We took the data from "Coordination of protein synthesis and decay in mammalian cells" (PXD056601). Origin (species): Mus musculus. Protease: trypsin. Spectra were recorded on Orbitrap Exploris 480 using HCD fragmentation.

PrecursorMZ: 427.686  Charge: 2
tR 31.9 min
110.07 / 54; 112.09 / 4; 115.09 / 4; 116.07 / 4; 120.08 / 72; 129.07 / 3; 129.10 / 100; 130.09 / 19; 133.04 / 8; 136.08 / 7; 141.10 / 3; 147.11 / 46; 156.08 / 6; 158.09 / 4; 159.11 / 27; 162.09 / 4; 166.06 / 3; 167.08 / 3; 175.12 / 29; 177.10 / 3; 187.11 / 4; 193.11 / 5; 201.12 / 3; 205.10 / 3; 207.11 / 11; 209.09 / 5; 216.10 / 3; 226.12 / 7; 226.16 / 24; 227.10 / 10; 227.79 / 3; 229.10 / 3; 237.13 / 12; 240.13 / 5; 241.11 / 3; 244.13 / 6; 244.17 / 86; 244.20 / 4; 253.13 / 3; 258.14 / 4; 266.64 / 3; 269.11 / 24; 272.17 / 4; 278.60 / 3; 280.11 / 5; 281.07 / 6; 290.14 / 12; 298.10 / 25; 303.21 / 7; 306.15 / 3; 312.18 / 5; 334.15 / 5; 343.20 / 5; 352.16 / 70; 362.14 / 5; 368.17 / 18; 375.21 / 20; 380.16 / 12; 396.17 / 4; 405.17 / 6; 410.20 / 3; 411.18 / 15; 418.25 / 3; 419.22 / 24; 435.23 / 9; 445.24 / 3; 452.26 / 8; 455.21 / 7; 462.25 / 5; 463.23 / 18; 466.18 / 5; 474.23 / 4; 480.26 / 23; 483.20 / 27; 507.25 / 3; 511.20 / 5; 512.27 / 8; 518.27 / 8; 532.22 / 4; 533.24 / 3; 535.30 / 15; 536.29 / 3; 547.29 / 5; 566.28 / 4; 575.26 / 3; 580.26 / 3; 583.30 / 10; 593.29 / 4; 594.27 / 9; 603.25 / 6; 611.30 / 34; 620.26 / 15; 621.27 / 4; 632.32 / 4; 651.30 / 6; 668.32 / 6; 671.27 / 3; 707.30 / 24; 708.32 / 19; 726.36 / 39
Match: FSSQDDR 90%
Modifications: none
Elemental formula: C34H51N11O15
Calculated mass: 853.3566 Da
Share of listed intensity explained: 14%
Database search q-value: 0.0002
From protein: Arginine/serine-rich protein PNISR (Pnisr, A2AJT4)
Species: Mus musculus
Measured neutral mass: 853.357 Da
Peaks accounted for:
y1	175.12
y2	290.14
y3	405.17
y4	533.24
y5	620.26
y6	707.30
y1-NH3	158.09
a2	207.11
R-NH3 immonium	112.09
F immonium	120.08
Probable co-eluting peptide: KDVHMPK (2+, m/z 427.73): y1 147.11, b2 244.13, y2 244.17, b3 343.20, y3 375.21, b4 480.26, y4 512.27, b5 611.30, y6 726.36